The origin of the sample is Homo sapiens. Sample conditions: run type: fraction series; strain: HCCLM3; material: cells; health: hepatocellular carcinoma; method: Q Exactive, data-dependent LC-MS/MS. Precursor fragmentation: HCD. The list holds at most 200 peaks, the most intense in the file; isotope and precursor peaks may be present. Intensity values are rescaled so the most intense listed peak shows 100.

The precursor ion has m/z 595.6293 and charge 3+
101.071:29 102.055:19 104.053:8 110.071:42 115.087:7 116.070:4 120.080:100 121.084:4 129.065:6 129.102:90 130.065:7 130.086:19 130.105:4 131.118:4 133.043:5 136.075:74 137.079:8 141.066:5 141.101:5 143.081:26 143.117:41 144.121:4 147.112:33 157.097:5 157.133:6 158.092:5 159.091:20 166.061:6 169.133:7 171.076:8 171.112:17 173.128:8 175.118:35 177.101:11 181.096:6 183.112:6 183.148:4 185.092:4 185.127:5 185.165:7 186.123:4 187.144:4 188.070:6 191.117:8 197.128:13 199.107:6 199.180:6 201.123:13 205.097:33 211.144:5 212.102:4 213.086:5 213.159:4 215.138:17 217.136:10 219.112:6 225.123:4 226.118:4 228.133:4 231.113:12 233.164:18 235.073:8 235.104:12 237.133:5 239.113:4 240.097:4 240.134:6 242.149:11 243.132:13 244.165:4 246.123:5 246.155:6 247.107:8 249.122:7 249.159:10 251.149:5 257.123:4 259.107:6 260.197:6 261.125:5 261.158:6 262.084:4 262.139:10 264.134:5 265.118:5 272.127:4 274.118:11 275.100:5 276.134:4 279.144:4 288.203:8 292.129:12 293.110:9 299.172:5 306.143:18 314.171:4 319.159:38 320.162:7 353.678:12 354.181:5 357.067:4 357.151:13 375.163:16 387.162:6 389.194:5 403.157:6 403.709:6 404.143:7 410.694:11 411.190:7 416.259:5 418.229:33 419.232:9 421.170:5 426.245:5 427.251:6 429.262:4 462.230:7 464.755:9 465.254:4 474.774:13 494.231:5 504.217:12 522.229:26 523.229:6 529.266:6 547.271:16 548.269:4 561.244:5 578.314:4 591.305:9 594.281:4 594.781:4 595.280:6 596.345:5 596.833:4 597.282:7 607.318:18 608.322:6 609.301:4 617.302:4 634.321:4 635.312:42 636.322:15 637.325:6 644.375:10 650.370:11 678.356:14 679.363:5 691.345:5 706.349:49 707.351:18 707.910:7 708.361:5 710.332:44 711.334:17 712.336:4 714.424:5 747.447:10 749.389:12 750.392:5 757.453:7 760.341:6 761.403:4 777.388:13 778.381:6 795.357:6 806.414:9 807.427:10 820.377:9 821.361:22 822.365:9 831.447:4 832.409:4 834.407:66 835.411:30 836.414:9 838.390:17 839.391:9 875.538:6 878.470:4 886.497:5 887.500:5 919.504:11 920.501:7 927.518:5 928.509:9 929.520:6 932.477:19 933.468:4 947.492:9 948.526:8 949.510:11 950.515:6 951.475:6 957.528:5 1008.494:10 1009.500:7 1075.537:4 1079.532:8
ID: RDYSIAAGLQYEVGDK
How sure: high, 99%
PTMs: none | Elemental formula: C78H121N21O27 | Theoretical neutral mass: 1783.8741 Da | Precursor error: -4.5 ppm | Share of listed intensity explained: 46% | Bonds covered: 12 of 15 | Protein match: OTU domain-containing protein 4 (OTUD4, Q01804) | Protein's organism: Homo sapiens | Observed mass: 1783.866 Da | Residues the ladder does not order: R1-S4
What each peak is: {"101.071": "immonium Q", "102.055": "immonium E", "129.102": "y1-H2O+", "130.086": "y1-NH3+", "130.105": "y1-H2O+ iso1", "136.075": "immonium Y", "137.079": "immonium Y iso1", "147.112": "y1+", "242.149": "internal AGL", "262.139": "y2+", "299.172": "internal GLQ", "319.159": "y3+", "320.162": "y3+ iso1", "353.678": "b6++", "354.181": "b6++ iso1", "389.194": "b7++", "403.157": "internal QYE-H2O", "410.694": "y7-H2O++", "411.190": "y7-NH3++", "418.229": "y4+", "419.232": "y4+ iso1", "421.170": "internal QYE", "462.230": "internal GLQY", "494.231": "a4+", "504.217": "b4-H2O+", "522.229": "b4+", "523.229": "b4+ iso1", "547.271": "y5+", "607.318": "a5+", "608.322": "a5+ iso1", "617.302": "b5-H2O+", "635.312": "b5+", "636.322": "b5+ iso1", "637.325": "b5+ iso2", "678.356": "a6+", "679.363": "a6+ iso1", "706.349": "b6+", "707.351": "b6+ iso1", "708.361": "b6+ iso2", "710.332": "y6+", "711.334": "y6+ iso1", "712.336": "y6+ iso2", "749.389": "a7+", "750.392": "a7+ iso1", "777.388": "b7+", "806.414": "a8+", "820.377": "y7-H2O+", "821.361": "y7-NH3+", "822.365": "y7-NH3+ iso1", "834.407": "b8+", "835.411": "b8+ iso1", "836.414": "b8+ iso2", "838.390": "y7+", "839.391": "y7+ iso1", "933.468": "y8-H2O+", "947.492": "b9+", "951.475": "y8+", "1008.494": "y9+", "1009.500": "y9+ iso1", "1079.532": "y10+"}